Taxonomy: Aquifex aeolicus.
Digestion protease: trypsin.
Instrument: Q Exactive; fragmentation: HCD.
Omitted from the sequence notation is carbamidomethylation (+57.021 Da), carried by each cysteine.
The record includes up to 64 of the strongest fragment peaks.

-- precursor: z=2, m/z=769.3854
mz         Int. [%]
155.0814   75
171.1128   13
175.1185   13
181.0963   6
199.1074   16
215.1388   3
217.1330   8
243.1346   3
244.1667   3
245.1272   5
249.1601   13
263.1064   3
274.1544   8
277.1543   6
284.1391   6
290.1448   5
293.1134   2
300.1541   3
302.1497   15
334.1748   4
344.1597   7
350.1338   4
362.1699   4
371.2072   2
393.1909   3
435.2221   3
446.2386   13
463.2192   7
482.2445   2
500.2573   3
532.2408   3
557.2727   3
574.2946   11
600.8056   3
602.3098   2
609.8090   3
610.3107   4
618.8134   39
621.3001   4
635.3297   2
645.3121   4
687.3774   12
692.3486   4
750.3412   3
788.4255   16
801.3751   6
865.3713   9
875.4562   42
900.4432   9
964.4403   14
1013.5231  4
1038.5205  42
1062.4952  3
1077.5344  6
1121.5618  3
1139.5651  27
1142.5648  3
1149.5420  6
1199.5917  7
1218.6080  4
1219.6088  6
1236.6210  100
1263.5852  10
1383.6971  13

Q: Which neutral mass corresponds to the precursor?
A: First m/z − 1.00728, then × 2: 1536.756 Da.

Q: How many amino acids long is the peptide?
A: Length: 14 residues.

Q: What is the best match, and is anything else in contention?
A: GPFPTYSTLQGVDR, probability 99%

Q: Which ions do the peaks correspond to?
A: 1236.6210 -> y11, 155.0814 -> b2, 875.4562 -> y8, 1038.5205 -> y9, 618.8134 -> y11^2+, 1139.5651 -> y10, 788.4255 -> y7, 199.1074 -> int. PT, 302.1497 -> b3, 1383.6971 -> y12, 446.2386 -> y4, 175.1185 -> y1, 171.1128 -> int. PT-28, 687.3774 -> y6, 574.2946 -> y5, 274.1544 -> a3, 217.1330 -> int. PF-28, 344.1597 -> int. PTY-18, 181.0963 -> int. PT-18, 1219.6088 -> y11-18 isotope, 284.1391 -> b3-18, 245.1272 -> int. PF, 290.1448 -> y2, 1218.6080 -> y11-18, 362.1699 -> int. PTY, 610.3107 -> y11-18^2+ isotope, 692.3486 -> y12^2+, 609.8090 -> y11-18^2+, 215.1388 -> int. TL, 557.2727 -> y5-17, 1121.5618 -> y10-18, 750.3412 -> b7, 371.2072 -> y3-18, 482.2445 -> b5-18

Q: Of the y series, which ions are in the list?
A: y1, y2, y4, y5, y6, y7, y8, y9, y10, y11 and y12.

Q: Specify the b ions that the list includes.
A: b2, b3 and b7.